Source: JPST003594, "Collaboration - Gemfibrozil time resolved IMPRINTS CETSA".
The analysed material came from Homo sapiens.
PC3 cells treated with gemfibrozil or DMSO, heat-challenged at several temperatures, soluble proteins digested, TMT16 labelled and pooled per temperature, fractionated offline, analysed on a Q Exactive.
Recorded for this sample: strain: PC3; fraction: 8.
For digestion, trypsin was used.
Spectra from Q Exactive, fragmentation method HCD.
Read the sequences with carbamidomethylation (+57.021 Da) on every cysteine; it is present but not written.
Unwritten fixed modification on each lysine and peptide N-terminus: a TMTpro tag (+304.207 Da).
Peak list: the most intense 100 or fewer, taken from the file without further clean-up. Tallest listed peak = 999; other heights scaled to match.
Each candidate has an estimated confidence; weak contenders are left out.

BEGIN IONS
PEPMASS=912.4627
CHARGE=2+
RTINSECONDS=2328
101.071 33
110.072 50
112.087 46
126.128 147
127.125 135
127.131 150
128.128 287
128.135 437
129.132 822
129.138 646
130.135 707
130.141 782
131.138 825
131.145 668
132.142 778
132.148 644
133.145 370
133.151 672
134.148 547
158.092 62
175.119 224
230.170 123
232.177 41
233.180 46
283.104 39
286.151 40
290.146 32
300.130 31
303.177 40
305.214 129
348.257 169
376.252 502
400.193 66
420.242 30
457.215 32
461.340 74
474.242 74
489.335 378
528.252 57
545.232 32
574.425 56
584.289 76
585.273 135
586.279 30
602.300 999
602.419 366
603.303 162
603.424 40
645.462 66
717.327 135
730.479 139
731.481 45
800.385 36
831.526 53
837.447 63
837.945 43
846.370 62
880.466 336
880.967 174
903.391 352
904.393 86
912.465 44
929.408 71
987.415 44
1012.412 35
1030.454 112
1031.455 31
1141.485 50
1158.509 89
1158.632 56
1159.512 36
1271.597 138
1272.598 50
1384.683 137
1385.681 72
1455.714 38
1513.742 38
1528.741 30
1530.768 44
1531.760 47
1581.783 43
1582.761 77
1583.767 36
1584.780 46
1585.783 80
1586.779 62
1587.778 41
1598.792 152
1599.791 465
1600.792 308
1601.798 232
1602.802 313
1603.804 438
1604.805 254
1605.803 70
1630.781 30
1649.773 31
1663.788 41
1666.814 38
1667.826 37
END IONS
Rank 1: ALLQTM[Oxidation]EDQGNQR
Reliability: near certain
Mods: oxidation on M6
Chemical formula: C68[13C]7H127N21[15N]2O27S
Share of listed intensity explained: 77%
Cleavages seen: 11 of 12
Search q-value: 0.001
Source protein: Importin-5 (IPO5, O00410)
Organism: Homo sapiens
Neutral mass: 1822.911 Da
Peptide ends: one end was not made by the enzyme
Order not fixed by the main ion series: G10-N11
Peak labels:
Q immonium: 101.071
R-NH3 immonium: 112.087
reporter: 126.128
reporter: 127.125
reporter: 127.131
reporter: 128.128
reporter: 128.135
reporter: 129.132
reporter: 129.138
reporter: 130.135
reporter: 130.141
reporter: 131.138
reporter: 131.145
reporter: 132.142
reporter: 132.148
reporter: 133.145
reporter: 133.151
reporter: 134.148
y1-NH3: 158.092
y1: 175.119
y2-NH3: 286.151
int(QGN): 300.130
y2: 303.177
tag ion: 305.214
a1: 348.257
b1: 376.252
y3-NH3: 400.193
y4-NH3: 457.215
a2: 461.340
y4: 474.242
b2: 489.335
a3: 574.425
y5-NH3: 585.273
y5-NH3 isotope: 586.279
y5: 602.300
b3: 602.419
y5 isotope: 603.303
b3 isotope: 603.424
y6: 717.327
b4: 730.479
b4 isotope: 731.481
b5: 831.526
y7: 846.370
parent-CH4SO 2+: 880.466
parent-CH4SO 2+ isotope: 880.967
parent 2+: 912.465
y8-CH4SO: 929.408
y9-CH4SO: 1030.454
y9-CH4SO isotope: 1031.455
y10-CH4SO: 1158.509
b8-CH4SO: 1158.632
y10-CH4SO isotope: 1159.512
y11-CH4SO: 1271.597
y11-CH4SO isotope: 1272.598
y12-CH4SO: 1384.683
y12-CH4SO isotope: 1385.681